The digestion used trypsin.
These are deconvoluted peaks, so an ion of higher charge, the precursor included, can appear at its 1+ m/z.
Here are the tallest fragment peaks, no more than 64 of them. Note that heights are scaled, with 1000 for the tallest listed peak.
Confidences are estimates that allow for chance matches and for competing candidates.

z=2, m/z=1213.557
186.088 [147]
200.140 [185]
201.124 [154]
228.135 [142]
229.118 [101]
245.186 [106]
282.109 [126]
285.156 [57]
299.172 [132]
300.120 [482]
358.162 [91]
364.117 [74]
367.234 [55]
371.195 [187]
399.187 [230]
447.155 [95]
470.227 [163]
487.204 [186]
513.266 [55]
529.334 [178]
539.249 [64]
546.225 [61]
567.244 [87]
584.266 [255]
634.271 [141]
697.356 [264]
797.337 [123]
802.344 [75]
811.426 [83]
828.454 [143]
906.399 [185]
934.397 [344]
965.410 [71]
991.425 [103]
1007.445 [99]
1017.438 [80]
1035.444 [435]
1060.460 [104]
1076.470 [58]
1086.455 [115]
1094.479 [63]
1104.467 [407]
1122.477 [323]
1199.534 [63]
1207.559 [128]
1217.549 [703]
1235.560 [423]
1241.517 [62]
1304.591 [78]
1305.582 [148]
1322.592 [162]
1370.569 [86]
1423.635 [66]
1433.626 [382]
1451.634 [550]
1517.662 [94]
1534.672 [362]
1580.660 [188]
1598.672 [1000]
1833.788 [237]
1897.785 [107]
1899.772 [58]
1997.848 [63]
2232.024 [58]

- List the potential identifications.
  {"DIEEFYHTSISEM(ox)PSDVANLI": "99%"}

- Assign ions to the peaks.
  186.088 = internal AN | 200.140 = internal NL-CO | 201.124 = a2 | 228.135 = internal NL | 229.118 = b2 | 245.186 = y2 | 282.109 = internal PSD-H2O | 285.156 = internal VAN | 299.172 = internal ANL | 300.120 = internal PSD | 358.162 = b3 | 364.117 = internal SEM(ox) | 399.187 = internal PSDV | 447.155 = internal M(ox)PSD | 470.227 = internal PSDVA | 487.204 = b4 | 529.334 = y5 | 584.266 = internal PSDVAN | 634.271 = b5 | 797.337 = b6 | 811.426 = y8-NH3 | 828.454 = y8 | 906.399 = a7 | 934.397 = b7 | 1007.445 = a8 | 1017.438 = b8-H2O | 1035.444 = b8 | 1094.479 = a9 | 1104.467 = b9-H2O | 1122.477 = b9 | 1207.559 = a10 | 1217.549 = b10-H2O | 1235.560 = b10 | 1304.591 = b11-H2O | 1322.592 = b11 | 1423.635 = a12 | 1433.626 = b12-H2O | 1451.634 = b12 | 1534.672 = b13-CH4SO | 1580.660 = b13-H2O | 1598.672 = b13 | 1833.788 = b16-CH4SO | 1897.785 = b16

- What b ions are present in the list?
  b2, b3, b4, b5, b6, b7, b8, b9, b10, b11, b12, b13 and b16.

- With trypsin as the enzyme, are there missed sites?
  None were missed.

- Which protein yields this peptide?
  Eukaryotic initiation factor 4A (LOC118273207, A0A2H1WDX4, Spodoptera frugiperda), residues 401 to 421; the same sequence is also encoded elsewhere (other genes: 2).

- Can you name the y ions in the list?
  y2, y5 and y8.